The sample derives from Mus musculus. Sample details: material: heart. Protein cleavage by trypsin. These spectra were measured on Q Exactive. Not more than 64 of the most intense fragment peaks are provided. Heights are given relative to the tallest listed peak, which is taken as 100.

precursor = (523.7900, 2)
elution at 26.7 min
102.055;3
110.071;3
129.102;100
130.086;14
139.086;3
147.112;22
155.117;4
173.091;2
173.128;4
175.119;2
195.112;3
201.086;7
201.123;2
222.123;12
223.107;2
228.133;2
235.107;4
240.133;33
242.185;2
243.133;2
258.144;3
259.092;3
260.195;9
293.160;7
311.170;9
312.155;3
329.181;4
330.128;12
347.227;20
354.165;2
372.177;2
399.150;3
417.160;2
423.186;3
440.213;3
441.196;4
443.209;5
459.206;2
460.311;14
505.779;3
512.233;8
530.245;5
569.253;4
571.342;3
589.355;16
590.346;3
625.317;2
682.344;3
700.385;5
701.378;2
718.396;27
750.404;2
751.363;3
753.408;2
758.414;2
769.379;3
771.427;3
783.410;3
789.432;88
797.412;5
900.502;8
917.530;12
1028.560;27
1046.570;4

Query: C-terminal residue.
K, that is, lysine.

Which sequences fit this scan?
1. EKAEELSLK (secure, 99%)

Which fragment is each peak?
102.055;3 a1
110.071;3 unknown
129.102;100 y1-H2O
130.086;14 y1-NH3
139.086;3 unknown
147.112;22 y1
155.117;4 unknown
173.091;2 int AE-CO
173.128;4 int LS-CO
175.119;2 unknown
195.112;3 unknown
201.086;7 int AE
201.123;2 int LS
222.123;12 unknown
223.107;2 unknown
228.133;2 unknown
235.107;4 unknown
240.133;33 b2-H2O
242.185;2 y2-H2O
243.133;2 int EL
258.144;3 b2
259.092;3 int EE
260.195;9 y2
293.160;7 unknown
311.170;9 b3-H2O
312.155;3 b3-NH3
329.181;4 b3
330.128;12 int AEE
347.227;20 y3
354.165;2 int EEL-H2O
372.177;2 int EEL
399.150;3 unknown
417.160;2 unknown
423.186;3 unknown
440.213;3 b4-H2O
441.196;4 b4-NH3
443.209;5 int AEEL
459.206;2 int EELS
460.311;14 y4
505.779;3 unknown
512.233;8 unknown
530.245;5 unknown
569.253;4 b5-H2O
571.342;3 y5-H2O
589.355;16 y5
590.346;3 unknown
625.317;2 unknown
682.344;3 b6-H2O
700.385;5 y6-H2O
701.378;2 unknown
718.396;27 y6
750.404;2 unknown
751.363;3 unknown
753.408;2 unknown
758.414;2 unknown
769.379;3 unknown
771.427;3 y7-H2O
783.410;3 unknown
789.432;88 y7
797.412;5 unknown
900.502;8 y8-NH3
917.530;12 y8
1028.560;27 unknown
1046.570;4 precursor

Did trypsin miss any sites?
1, after K2.